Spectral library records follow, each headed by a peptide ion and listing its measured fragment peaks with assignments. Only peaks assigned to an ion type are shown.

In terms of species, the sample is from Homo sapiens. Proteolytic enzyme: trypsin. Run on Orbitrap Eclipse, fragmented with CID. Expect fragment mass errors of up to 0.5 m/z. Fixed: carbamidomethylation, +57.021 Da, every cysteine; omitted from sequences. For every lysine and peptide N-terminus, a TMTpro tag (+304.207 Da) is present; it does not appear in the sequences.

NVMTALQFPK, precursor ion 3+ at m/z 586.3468
274.76 9 y(2)(2+)
348.30 9 y(3)(2+)
402.29 25 b(5)-18(2+)
411.22 18 b(5)(2+)
451.37 16 y(1)
452.42 3 y(1) iso1
467.82 51 b(6)(2+)
504.40 9 y(6)(2+)
531.98 12 b(7)(2+)
548.39 100 y(2)
549.42 6 y(2) iso1
605.46 70 b(8)(2+)
649.40 3 b(3)
653.93 11 b(9)(2+)
695.46 18 y(3)
696.38 2 y(3) iso1
750.46 11 b(4)
821.51 20 b(5)
822.47 2 b(5) iso1
823.54 5 y(4)
934.61 6 b(6)
1062.63 6 b(7)
1209.73 3 b(8)
Confidence in the match: 99%

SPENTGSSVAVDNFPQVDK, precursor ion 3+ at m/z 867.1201
392.20 8 b(1)
445.96 42 y(5)(2+) or b(6)(2+)
451.36 14 y(1)
519.51 5 y(6)(2+)
566.40 35 y(2)
567.47 8 y(2) iso1
573.51 21 b(9)-18(2+)
582.43 5 b(9)(2+)
618.15 32 b(10)(2+)
665.49 11 y(3)
666.51 5 y(3) iso1
667.61 16 b(11)(2+)
683.54 6 y(9)(2+)
719.16 5 y(10)(2+)
805.52 10 a(5)
833.60 5 b(5)
846.78 21 y(13)-18(2+) or b(14)-18(2+)
855.77 100 y(13)(2+) or b(14)(2+)
890.58 99 y(5)
891.59 51 y(5) iso1
1037.69 7 y(6)
1163.69 14 b(9)
1164.68 11 b(9) iso1
1234.71 5 b(10)
1266.70 8 y(8)
1333.73 7 b(11)
Confidence in the match: 99%

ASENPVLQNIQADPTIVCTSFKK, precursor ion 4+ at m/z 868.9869
451.81 31 b(6)(2+)
508.47 22 b(7)(2+)
592.38 4 b(3)
610.01 4 y(5)(2+)
629.55 47 b(9)(2+) or y(11)-18(3+)
685.90 72 b(10)(2+)
689.98 10 y(6)(2+)
706.45 36 b(4)
707.40 9 b(4) iso1
739.76 20 y(14)(3+) or y(7)(2+)
785.71 64 b(12)(2+)
820.48 13 y(16)(3+)
895.04 34 y(10)(2+)
902.57 28 b(6)
903.56 11 b(6) iso1
952.55 41 y(11)(2+)
988.41 100 y(12)(2+)
1015.59 25 b(7)
1016.59 17 b(7) iso1
1052.03 75 y(13)(2+)
1108.99 32 y(14)(2+)
1143.69 17 b(8)
1144.70 11 b(8) iso1
1230.00 11 y(16)(2+)
1370.74 5 b(10)
Confidence in the match: 99%

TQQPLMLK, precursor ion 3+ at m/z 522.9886
331.72 5 b(3)(2+)
348.24 6 y(3)(2+)
380.28 20 b(4)(2+)
436.81 84 b(5)(2+)
451.35 66 y(1)
452.29 3 y(1) iso1
453.34 30 y(5)(2+)
502.35 100 b(6)(2+)
508.50 3 y(6)-18(2+)
534.38 3 b(2)
558.92 49 b(7)(2+)
564.43 54 y(2)
565.30 5 y(2) iso1
662.45 29 b(3)
663.36 2 b(3) iso1
695.45 29 y(3)
696.43 2 y(3) iso1
808.60 2 y(4)
872.56 11 b(5)
905.59 2 y(5)
1003.62 5 b(6)
Confidence in the match: 99%